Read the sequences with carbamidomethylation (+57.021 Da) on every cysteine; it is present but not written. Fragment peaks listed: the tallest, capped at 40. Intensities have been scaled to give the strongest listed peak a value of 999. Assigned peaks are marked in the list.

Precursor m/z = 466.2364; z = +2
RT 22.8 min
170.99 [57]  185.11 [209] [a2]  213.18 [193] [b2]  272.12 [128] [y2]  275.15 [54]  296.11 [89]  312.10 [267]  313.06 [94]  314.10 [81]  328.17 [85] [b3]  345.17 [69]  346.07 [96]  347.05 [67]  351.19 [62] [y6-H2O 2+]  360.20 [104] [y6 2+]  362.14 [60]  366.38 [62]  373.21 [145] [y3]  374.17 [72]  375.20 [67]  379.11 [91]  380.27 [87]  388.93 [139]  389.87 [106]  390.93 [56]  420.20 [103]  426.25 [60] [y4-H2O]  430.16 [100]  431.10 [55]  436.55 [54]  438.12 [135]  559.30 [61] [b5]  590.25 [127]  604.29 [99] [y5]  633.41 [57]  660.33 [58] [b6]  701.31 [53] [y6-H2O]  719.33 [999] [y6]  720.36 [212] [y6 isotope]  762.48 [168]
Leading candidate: LVDCATPR
Probability: 0.98
Modified residues: only the fixed ones | Formula: C38H66N12O13S | Precursor error: -1.1 ppm | Share of listed intensity explained: 51% | Cleavages seen: 4 of 7 | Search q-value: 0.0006

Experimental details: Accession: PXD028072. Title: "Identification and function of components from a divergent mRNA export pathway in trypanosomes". Taxon: Trypanosoma cruzi Dm28c. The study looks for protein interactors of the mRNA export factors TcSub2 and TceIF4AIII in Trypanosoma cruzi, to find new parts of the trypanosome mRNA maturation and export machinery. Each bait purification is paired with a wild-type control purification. The sample: strain: Dm28c; treatment: pull-down bait TceIF4AIII. The peptides result from digestion with trypsin. The mass spectrometer used for acquisition was LTQ Orbitrap XL ETD. Fragment masses are of low resolution, good to about 0.5 m/z.